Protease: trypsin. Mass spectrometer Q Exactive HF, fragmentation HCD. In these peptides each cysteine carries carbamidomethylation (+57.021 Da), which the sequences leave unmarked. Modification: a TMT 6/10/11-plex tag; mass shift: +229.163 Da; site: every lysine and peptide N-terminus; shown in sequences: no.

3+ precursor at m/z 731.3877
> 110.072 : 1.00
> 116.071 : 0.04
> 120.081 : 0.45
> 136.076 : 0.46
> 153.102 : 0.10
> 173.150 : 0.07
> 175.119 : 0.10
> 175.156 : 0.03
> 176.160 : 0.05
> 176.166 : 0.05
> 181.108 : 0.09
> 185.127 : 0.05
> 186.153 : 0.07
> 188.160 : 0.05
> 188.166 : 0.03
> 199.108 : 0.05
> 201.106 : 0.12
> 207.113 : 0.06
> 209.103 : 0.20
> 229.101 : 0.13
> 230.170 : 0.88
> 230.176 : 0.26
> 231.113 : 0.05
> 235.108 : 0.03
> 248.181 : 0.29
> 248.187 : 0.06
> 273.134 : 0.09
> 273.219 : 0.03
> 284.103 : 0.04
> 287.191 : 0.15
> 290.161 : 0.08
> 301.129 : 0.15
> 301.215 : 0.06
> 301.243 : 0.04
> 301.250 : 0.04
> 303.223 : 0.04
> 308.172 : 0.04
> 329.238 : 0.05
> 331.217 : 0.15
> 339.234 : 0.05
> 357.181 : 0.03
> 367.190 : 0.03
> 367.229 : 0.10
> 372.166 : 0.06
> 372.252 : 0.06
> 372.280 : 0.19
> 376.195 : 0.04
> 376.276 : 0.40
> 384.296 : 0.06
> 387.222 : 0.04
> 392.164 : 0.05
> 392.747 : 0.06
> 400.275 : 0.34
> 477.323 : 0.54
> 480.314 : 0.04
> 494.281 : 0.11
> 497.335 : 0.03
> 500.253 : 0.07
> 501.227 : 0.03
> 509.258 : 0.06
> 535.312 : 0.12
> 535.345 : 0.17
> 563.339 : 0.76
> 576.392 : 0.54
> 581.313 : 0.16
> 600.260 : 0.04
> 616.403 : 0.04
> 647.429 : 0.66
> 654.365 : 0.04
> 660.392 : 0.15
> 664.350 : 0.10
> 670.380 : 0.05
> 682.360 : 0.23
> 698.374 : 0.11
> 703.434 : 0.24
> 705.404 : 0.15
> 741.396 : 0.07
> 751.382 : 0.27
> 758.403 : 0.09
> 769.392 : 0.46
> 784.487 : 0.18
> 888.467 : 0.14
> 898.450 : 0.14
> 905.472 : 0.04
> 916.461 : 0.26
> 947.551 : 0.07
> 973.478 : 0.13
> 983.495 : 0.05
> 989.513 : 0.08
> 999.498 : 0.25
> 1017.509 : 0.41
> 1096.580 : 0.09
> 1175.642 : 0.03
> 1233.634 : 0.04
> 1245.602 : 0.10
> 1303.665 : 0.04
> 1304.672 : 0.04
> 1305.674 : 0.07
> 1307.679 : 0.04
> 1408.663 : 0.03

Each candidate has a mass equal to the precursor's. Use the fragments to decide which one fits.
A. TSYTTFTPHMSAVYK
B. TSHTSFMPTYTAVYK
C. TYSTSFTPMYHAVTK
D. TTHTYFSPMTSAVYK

TYSTSFTPMYHAVTK, choice C.

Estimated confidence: almost certain, 99%
Ion assignments:
- 110.072: Imm-H
- 120.081: Imm-F
- 136.076: Imm-Y
- 181.108: internal HA-CO
- 199.108: internal TP
- 201.106: internal PM-CO
- 207.113: internal SF-CO
- 209.103: internal HA
- 229.101: internal PM
- 230.170: intact tag
- 235.108: internal SF
- 273.134: internal YH-CO
- 301.129: internal YH
- 303.223: a1
- 308.172: internal HAV
- 331.217: b1
- 372.166: internal YHA
- 376.276: y1
- 392.164: internal PMY
- 392.747: y5^2+
- 477.323: y2
- 494.281: b2
- 576.392: y3
- 581.313: b3
- 600.260: internal PMYHA
- 647.429: y4
- 654.365: a4
- 664.350: b4-H2O
- 682.360: b4
- 741.396: a5
- 751.382: b5-H2O
- 769.392: b5
- 784.487: y5
- 888.467: a6
- 898.450: b6-H2O
- 916.461: b6
- 947.551: y6
- 989.513: a7
- 999.498: b7-H2O
- 1017.509: b7
- 1096.580: prec^2+
- 1175.642: y8
- 1245.602: b9
- 1408.663: b10